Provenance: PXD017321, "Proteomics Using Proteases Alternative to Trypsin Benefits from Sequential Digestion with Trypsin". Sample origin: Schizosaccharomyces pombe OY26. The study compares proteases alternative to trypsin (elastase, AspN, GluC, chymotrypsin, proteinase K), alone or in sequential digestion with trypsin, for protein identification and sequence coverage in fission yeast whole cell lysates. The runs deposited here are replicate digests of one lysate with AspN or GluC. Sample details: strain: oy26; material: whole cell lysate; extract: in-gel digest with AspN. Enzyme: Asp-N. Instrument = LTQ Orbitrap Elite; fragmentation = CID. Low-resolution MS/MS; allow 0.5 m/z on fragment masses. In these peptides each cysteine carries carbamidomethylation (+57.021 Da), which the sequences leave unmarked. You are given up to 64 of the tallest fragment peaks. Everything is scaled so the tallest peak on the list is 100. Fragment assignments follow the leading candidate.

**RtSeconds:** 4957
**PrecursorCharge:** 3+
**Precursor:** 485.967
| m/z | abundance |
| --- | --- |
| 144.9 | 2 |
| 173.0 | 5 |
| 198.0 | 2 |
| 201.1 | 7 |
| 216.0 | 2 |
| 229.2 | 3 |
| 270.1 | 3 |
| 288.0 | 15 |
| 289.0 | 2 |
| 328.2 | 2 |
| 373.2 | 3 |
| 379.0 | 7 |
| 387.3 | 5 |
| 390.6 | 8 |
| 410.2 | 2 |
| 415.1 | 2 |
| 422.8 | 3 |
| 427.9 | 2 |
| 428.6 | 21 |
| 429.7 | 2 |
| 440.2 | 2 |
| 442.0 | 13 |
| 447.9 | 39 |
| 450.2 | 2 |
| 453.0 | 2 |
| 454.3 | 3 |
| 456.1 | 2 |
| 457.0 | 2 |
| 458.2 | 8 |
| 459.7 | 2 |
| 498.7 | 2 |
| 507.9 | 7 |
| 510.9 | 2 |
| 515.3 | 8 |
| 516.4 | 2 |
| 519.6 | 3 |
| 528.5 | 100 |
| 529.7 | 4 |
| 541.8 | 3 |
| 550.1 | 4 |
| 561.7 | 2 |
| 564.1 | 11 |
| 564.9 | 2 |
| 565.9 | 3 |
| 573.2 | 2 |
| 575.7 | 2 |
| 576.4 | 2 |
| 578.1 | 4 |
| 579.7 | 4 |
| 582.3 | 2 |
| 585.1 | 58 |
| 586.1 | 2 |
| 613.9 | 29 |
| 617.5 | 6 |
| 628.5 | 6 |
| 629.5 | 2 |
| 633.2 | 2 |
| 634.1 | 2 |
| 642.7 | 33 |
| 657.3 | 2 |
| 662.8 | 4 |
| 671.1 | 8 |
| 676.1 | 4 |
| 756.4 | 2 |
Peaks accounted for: [(173.0, "b2"), (288.0, "b3 or y2"), (387.3, "y3"), (390.6, "y10³⁺ or b11³⁺"), (428.6, "y7²⁺"), (447.9, "y12³⁺"), (515.3, "y4"), (516.4, "y4 M+1"), (528.5, "y9²⁺"), (585.1, "y10²⁺ or b11²⁺"), (628.5, "y5"), (629.5, "y5 M+1"), (642.7, "y11²⁺"), (671.1, "y12²⁺")]
Proposed sequence: DGDLSIVKIKVRL
Confidence: high, 99%
Other possibilities: none close
Mods: none
Chemical formula: C65H118N18O19
Organism: Schizosaccharomyces pombe
Order not shown by the fragments: D3-L4, S5-I6, V7-K8, V11-L13